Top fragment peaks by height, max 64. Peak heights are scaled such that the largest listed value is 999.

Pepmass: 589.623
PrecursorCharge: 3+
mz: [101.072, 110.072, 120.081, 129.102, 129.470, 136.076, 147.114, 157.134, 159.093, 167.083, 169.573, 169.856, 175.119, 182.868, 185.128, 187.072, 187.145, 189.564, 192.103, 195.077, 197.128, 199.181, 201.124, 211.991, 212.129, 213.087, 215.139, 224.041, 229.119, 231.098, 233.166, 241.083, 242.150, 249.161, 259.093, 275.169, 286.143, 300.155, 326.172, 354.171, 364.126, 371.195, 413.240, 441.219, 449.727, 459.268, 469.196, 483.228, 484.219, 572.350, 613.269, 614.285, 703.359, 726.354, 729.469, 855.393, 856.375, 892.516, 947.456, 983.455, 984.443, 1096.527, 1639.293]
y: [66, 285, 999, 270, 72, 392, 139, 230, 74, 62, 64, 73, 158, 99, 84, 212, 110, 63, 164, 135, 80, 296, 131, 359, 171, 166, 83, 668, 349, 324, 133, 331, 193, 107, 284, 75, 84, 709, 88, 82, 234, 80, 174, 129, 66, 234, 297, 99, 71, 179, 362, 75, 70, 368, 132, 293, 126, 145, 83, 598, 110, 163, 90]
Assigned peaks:
- 441.219: y3
- 613.269: y5
- 726.354: y6
- 855.393: y7
- 983.455: y8
- 1096.527: y9
- 259.093: b2
- 483.228: y8-H2O^2
- 241.083: b2-H2O
- 354.171: b3-H2O
- 469.196: b4-H2O
- 231.098: a2
- 300.155: int. IDA
- 371.195: int. IQE
- 413.240: int. IDAL
- 101.072: Q immonium
- 110.072: H immonium
Candidate: EEIDALIQELGDRHE
Certainty: high, 99%
Bond coverage: 7 of 14; Protein: Probable glycine dehydrogenase (decarboxylating) subunit 1 (gcvPA, P54376); Protein positions: 434-448; Observed mass: 1765.847 Da; Order taken from the database: I3-L6, G11-D12, R13-E15

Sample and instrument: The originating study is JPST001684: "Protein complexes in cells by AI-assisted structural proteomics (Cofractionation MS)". The sample analysed here came from Bacillus subtilis subsp. subtilis str. 168. Sample conditions: strain: 168. Digestion: trypsin. Note that the instrument was Q Exactive.